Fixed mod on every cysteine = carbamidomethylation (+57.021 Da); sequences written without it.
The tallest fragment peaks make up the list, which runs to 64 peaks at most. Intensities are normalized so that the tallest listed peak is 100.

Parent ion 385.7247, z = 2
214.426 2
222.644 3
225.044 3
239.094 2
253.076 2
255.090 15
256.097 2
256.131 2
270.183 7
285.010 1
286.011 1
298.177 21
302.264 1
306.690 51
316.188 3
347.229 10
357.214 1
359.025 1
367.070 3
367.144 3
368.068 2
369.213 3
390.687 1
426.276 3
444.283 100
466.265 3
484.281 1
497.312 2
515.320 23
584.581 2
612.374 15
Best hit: SAPAPK[Lactyl]K 0.60; SAPAPKK[Lactyl] 0.15; something else 0.25
Measured neutral mass: 769.435 Da
Interpreted peaks for the leading candidate:
256.131: b3
298.177: y5-NH3^2
306.690: y5^2
347.229: y2
369.213: APK[Lactyl] internal
444.283: y3
466.265: PAPK[Lactyl] internal
497.312: y4-H2O
515.320: y4
612.374: y5

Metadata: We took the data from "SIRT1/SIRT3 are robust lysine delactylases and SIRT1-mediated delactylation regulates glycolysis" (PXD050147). The sample was prepared from Homo sapiens. Sample details: strain: HepG2; material: cells; health: hepatoblastoma; genotype: wild type; extract: lysine lactylation peptide enrichment (pan anti-Kla). Cleavage enzyme: trypsin. How were the spectra acquired? On Q Exactive HF, using HCD.